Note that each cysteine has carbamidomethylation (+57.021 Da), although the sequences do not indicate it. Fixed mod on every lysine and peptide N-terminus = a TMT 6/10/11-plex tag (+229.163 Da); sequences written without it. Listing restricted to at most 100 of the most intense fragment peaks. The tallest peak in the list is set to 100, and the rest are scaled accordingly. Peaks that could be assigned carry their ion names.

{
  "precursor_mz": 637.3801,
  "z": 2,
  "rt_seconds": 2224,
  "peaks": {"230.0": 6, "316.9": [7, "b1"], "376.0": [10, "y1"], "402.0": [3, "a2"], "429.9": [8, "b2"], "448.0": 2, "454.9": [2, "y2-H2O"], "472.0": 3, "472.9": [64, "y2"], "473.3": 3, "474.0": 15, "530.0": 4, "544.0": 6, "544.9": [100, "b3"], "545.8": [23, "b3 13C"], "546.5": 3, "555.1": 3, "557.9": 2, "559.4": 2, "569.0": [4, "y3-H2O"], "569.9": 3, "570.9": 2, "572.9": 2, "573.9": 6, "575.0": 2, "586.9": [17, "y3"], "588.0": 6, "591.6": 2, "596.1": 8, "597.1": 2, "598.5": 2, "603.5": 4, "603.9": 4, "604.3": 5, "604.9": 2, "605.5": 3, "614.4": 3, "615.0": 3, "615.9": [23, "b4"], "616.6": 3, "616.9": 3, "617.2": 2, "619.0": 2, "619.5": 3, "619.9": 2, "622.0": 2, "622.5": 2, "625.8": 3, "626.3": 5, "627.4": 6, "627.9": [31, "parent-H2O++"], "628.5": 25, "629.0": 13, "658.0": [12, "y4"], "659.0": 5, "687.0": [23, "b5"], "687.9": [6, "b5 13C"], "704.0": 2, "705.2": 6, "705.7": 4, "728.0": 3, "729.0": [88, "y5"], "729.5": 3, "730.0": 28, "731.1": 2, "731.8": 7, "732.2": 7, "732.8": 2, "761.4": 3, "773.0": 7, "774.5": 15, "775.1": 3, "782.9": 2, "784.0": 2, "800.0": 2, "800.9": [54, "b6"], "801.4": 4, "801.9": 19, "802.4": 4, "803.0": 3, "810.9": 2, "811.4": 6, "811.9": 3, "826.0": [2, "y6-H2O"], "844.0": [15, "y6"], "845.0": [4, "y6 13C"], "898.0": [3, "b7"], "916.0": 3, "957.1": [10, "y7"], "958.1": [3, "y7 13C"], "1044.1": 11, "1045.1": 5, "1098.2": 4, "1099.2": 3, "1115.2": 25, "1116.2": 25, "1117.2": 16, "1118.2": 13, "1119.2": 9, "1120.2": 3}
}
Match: SLDAANPK
How sure: 98%
Alternative assignments: none
Modified residues: only the fixed ones
Elemental formula: C50[13C]8H98N12[15N]2O17
Mass error: +1.0 ppm
Intensity explained: 54%
Neutral mass: 1272.746 Da
Peptide ends: one end was not made by the enzyme

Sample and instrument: The sample was prepared from Homo sapiens. Capsules decellularized, lysed in SDS, S-trap trypsin digestion, TMT 11-plex labeling, pH 9 reversed-phase step elution by ACN percentage, then low-pH C18 nanoLC on Orbitrap Fusion with MS3 reporter detection. Sample details: material: lens capsule; fraction: 23% acetonitrile elution step. Proteolytic enzyme: trypsin. Spectra from Orbitrap Fusion, fragmentation method CID. Fragment masses are of low resolution, good to about 0.5 m/z.